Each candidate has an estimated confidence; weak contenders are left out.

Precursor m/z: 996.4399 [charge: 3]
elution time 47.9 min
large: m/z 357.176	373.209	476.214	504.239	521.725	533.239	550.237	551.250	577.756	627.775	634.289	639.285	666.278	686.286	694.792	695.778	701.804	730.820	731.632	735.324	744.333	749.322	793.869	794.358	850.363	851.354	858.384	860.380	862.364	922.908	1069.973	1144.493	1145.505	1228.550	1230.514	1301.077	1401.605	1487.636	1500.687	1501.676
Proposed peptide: AIHTALDC[Carbamidomethyl]C[Carbamidomethyl]GMTGVVEQFFTDTC[Carbamidomethyl]PEK (prob. 0.99)
Calculated mass: 2986.2969 Da | Cleavages seen: 14 of 25 | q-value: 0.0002
Assignments:
373.209,y3
533.239,y4
634.289,y5
749.322,y6
850.363,y7
1144.493,y9
1401.605,y11
1500.687,y12
521.725,b9++
550.237,b10++
1230.514,b11
666.278,b12++
694.792,b13++
1487.636,b14
744.333,b14++
793.869,b15++
858.384,b16++
627.775,y10-H2O++
735.324,b14-H2O++
357.176,int. VEQ
1145.505,y9 isotope

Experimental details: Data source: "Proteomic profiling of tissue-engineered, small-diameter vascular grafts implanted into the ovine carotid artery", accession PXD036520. Source organism: Ovis aries. Digestion of the proteins employed trypsin. Acquisition was done on timsTOF Pro.